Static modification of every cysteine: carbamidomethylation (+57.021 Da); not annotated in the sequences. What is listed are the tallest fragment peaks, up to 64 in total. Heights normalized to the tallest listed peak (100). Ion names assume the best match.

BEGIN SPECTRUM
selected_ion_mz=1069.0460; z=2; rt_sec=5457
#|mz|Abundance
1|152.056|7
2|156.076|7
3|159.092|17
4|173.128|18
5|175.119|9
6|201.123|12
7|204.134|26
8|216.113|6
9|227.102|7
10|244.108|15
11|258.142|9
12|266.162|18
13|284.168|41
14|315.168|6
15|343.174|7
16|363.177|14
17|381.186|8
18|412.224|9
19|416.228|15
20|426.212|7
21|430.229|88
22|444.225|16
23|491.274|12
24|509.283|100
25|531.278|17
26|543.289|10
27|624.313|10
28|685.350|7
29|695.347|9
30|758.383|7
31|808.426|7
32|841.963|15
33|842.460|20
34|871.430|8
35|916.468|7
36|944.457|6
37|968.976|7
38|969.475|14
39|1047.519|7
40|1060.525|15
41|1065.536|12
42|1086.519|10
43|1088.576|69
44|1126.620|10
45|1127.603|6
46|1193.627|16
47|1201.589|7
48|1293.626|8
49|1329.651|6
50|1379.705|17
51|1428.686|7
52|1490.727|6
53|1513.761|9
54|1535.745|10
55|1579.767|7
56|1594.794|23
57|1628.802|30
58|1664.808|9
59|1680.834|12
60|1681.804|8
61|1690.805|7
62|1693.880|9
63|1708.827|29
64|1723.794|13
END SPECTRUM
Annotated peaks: 284.168 (y2) | 412.224 (y3) | 509.283 (y4) | 624.313 (y5) | 695.347 (y6) | 808.426 (y7) | 1065.536 (y9) | 1193.627 (y10) | 1379.705 (y11) | 1594.794 (y13) | 1693.880 (y14) | 968.976 (y16^2) | 201.123 (b2) | 258.142 (b3) | 444.225 (b4) | 543.289 (b5) | 758.383 (b7) | 944.457 (b8) | 1201.589 (b10) | 1329.651 (b11) | 1513.761 (b13) | 1628.802 (b14) | 266.162 (y2-H2O) | 491.274 (y4-H2O) | 1047.519 (y9-H2O) | 1490.727 (y12-NH3) | 426.212 (b4-H2O) | 1708.827 (b15-NH3) | 173.128 (a2) | 416.228 (a4) | 916.468 (a8) | 1060.525 (prec-NH3^2) | 216.113 (GW-CO internal) | 244.108 (GW internal) | 315.168 (VSQ internal) | 343.174 (VGW internal) | 363.177 (PQH internal) | 159.092 (imm. W) | 969.475 (y16^2 iso1)
Possible identities: {"TVGWVSQWKEQLADPQHK": 0.99}
Modifications: none
Matched intensity: 60%
Bonds covered: 14 of 17
Source protein: Citrate synthase (gltA, Q5LRH1)
Residues whose order the peaks leave open: T1-V2, S6-Q7, H17-K18

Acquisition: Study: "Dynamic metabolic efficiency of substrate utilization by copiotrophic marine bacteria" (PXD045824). Species in the dataset: Alteromonas macleodii and Ruegeria pomeroyi DSS-3. Sample details: strain: DSS-3; material: cells; medium: glucose + acetate. Enzyme used for proteolysis: trypsin. Instrument used: Orbitrap Fusion.